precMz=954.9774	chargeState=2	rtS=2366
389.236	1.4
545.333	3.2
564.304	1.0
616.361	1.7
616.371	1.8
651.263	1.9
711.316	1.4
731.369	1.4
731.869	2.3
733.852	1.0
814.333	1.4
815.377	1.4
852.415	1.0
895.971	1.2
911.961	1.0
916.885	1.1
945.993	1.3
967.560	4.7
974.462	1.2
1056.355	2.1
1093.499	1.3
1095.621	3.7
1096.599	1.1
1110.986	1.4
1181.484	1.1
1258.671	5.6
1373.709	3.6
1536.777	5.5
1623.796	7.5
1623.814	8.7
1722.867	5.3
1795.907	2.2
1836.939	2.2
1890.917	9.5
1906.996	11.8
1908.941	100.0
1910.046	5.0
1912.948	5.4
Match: DAVSYDYQTHLAGVIEK [tentative]; DAVSYDYQTHLAGVLEK [tentative]
I/L variants: identical fragment masses.
Precursor neutral mass: 1907.940 Da
Identified fragments, assuming the first:
y3	389.236
y5	545.333
y6	616.371
b6	651.263
b13 2+	711.316
b7	814.333
y9	967.560
y10	1095.621
y11	1258.671
y12	1373.709
y13	1536.777
y14	1623.796
y15	1722.867
p	1908.941

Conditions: Species: Chryseobacterium nematophagum. Sample conditions: material: culture supernatant (secreted proteins); time: overnight culture; extract: TCA precipitation. Enzymatic digestion was performed using trypsin. Mass spectrometer used: timsTOF HT.